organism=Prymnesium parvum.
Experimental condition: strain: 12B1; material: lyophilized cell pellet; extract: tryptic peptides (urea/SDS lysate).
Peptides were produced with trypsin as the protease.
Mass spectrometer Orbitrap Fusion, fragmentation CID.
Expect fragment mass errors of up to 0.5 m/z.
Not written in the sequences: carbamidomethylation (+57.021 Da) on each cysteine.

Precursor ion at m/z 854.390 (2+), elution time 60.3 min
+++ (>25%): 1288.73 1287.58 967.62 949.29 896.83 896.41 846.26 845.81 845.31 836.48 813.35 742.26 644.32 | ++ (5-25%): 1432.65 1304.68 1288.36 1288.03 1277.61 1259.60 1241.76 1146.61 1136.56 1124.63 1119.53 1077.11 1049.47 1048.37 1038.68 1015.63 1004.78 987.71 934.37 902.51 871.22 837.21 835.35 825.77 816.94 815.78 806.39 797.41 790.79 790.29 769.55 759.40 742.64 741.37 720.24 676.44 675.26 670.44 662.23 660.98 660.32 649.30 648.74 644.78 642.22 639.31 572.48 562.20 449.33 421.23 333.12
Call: YLGSPAAVDDADEASAR
How sure: 0.90
Intensity explained: 26%; Backbone bonds with an ion: 6 of 16; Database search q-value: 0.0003; From protein: NADP-dependent oxidoreductase domain-containing protein (AB1Y20_004004, A0AB34J866); Residues: 334-350; Species: Prymnesium parvum
Annotated peaks:
- y3, 333.12
- b4, 421.23
- b7-H2O, 642.22
- y13^2, 644.32
- b7, 660.32
- b8-H2O, 741.37
- b8, 759.40
- p-H2O^2, 845.31
- y9, 949.29
- y10, 1048.37
- y10+i, 1049.47
- y11, 1119.53
- y13, 1287.58
- b13, 1304.68